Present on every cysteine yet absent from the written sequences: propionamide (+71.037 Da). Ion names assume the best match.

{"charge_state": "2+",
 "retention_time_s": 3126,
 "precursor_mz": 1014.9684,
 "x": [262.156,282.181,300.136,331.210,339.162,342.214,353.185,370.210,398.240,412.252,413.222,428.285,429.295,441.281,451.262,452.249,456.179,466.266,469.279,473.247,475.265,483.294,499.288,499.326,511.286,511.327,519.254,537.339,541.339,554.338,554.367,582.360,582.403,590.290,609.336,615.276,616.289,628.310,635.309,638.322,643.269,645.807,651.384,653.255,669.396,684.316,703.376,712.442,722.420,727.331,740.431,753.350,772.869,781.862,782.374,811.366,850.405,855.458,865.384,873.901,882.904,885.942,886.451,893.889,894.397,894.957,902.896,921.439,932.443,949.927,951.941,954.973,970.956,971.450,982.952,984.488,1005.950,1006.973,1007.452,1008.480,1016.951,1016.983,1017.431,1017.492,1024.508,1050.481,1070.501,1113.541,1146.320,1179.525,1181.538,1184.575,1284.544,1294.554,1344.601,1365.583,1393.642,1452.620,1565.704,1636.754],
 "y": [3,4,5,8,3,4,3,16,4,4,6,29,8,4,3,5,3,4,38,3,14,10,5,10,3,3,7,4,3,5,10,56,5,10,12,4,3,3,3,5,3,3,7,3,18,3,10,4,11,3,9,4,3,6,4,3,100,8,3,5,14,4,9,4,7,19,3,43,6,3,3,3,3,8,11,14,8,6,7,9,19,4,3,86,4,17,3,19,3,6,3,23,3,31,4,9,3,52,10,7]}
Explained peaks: 262.156 y2 | 519.254 y4 | 590.290 y5 | 703.376 y6 | 1024.508 y9 | 865.384 y15++ | 300.136 b3 | 413.222 b4 | 615.276 b6 | 982.952 precursor-CH4SO++ | 1005.950 precursor-H2O++
Sequence: MPAISDQDM(ox)SAYLAEQSR
Probability correct: 90%
Mods: oxidation on M9
Chemical formula: C83H133N23O32S2
Calculated monoisotopic mass: 2027.8928 Da
Backbone bonds with an ion: 8 of 17
Protein: Plexin-A1 (PLXNA1, Q9UIW2)
Position in protein: 1823-1840
Stretches of unproven order: M1-A3, S5-D6, Q7-M9, S10-Y12, E15-Q16, S17-R18

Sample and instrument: The origin of the sample is Homo sapiens. Recorded for this sample: material: cerebral cortex; clinical group: chronic traumatic encephalopathy; extract: sarkosyl-insoluble fraction. Protease used: trypsin. Acquisition was done on timsTOF Pro.